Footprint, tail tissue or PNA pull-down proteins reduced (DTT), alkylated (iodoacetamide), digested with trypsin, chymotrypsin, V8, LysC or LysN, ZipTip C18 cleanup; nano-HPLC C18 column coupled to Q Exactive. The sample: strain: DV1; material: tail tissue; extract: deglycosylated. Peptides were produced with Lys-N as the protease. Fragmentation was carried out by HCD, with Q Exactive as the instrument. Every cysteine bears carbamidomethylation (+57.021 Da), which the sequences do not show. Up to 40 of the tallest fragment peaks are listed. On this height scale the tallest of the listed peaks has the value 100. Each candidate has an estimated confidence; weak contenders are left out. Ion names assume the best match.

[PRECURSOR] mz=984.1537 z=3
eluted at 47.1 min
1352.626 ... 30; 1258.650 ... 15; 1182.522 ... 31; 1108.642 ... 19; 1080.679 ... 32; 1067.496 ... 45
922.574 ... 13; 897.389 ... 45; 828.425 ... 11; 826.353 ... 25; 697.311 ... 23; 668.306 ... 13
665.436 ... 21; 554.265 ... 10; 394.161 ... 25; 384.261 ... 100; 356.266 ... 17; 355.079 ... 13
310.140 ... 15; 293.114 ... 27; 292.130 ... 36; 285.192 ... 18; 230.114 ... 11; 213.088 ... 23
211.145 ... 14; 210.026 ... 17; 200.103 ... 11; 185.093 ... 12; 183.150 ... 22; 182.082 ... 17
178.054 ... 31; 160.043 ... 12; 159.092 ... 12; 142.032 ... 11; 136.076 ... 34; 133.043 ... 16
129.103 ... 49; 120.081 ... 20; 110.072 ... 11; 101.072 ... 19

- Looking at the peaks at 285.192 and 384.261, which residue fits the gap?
  The separation is 99.069, consistent with valine (V) at residue mass 99.068.

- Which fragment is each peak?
  384.261 (b4), 1067.496 (y9), 897.389 (y7), 292.130 (y2-H2O), 136.076 (imm Y), 1182.522 (y10), 1352.626 (y12), 293.114 (y2-NH3), 826.353 (y6), 697.311 (y5), 183.150 (internal PL-CO), 665.436 (b7), 101.072 (imm Q), 1108.642 (b12), 285.192 (b3), 356.266 (a4), 182.082 (y1), 133.043 (imm C(cam)), 310.140 (y2), 211.145 (internal PL), 922.574 (b10), 668.306 (y12-NH3^2), 200.103 (internal AQ), 230.114 (internal TQ), 828.425 (b17^2)

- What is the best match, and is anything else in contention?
  KGVVPLAGSLGECTTQGLDGLAERCAQY
Certainty: 0.99